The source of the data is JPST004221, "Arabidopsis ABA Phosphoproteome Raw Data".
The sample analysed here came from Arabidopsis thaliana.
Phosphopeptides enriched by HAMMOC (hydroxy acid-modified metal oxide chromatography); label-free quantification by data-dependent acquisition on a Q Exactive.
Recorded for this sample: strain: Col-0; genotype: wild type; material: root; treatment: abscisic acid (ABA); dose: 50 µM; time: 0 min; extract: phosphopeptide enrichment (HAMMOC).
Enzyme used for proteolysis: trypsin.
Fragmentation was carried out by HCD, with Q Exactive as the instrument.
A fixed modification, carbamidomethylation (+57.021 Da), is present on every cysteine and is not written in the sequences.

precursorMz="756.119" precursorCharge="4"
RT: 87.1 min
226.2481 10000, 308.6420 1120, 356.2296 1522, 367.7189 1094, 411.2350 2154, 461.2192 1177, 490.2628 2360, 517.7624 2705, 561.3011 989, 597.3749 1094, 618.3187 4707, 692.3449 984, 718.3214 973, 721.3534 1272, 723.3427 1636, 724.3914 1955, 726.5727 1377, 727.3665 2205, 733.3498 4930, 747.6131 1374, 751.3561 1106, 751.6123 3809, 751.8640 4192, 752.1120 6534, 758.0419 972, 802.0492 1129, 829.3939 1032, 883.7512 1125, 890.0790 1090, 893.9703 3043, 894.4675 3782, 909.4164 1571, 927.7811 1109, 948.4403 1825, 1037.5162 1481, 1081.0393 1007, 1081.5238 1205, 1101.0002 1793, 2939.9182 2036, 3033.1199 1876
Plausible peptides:
1. GGKIGIAHSPAWFEAHDLADSQDGASIDR: 90%
Share of listed intensity explained: 47% | Bonds covered: 10 of 28 | Neutral mass: 3020.447 Da
Interpreted peaks: 356.2296 = b4+ | 367.7189 = b8++ | 411.2350 = b9++ | 490.2628 = y4+ | 561.3011 = y5+ | 597.3749 = b7+ | 618.3187 = y6+ | 733.3498 = y7+ | 751.6123 = parent-H2O++++ | 751.8640 = parent-NH3++++ | 752.1120 = parent-NH3++++ isotope | 802.0492 = b23+++ | 948.4403 = y9+ | 1037.5162 = b20++ | 1081.0393 = b21++ | 1101.0002 = y20++